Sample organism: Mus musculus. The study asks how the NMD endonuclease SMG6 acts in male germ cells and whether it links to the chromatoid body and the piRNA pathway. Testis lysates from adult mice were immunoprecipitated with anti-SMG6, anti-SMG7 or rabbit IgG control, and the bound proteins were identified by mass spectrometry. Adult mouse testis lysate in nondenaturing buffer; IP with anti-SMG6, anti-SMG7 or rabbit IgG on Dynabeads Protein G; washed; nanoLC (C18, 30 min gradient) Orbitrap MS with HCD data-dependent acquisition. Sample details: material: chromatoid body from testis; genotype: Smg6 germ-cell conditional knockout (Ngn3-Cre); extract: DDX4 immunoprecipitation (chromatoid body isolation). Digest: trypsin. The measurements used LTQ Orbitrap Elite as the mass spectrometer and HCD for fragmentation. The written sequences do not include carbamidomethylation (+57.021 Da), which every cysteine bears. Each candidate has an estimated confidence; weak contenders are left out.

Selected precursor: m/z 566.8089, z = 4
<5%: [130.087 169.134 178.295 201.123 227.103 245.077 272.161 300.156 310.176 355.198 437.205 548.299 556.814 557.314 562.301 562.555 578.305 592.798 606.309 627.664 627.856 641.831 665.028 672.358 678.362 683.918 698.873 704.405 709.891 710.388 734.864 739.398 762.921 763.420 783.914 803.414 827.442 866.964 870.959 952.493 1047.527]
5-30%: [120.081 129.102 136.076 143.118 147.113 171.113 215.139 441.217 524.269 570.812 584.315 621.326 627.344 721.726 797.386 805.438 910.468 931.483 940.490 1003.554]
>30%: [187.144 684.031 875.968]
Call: TLGIEPEKLVHHILQDMYK
Confidence: very high, 99%
Could also be: -
Mass error: +1.3 ppm
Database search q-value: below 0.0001
Organism: Mus musculus
Ion assignments:
y1-18	129.102
y1-17	130.087
imm Y	136.076
internal-LG-28	143.118
y1	147.113
internal-LG	171.113
a2	187.144
b2	215.139
internal-EP	227.103
b3	272.161
internal-GIE	300.156
y2	310.176
internal-PEK	355.198
y3	441.217
y8^2	524.269
precursor-18^4	562.301
precursor-17^4	562.555
y14^3	584.315
y9^2	592.798
y16^3	665.028
y17^3	684.031
y11^2	698.873
internal-PEKLVH	704.405
y18^3	721.726
y12^2	762.921
y12^2 M+1	763.420
y6	797.386
y13^2	827.442
y14-18^2	866.964
y14^2	875.968
y7	910.468
y15-18^2	931.483
y15^2	940.490
y8	1047.527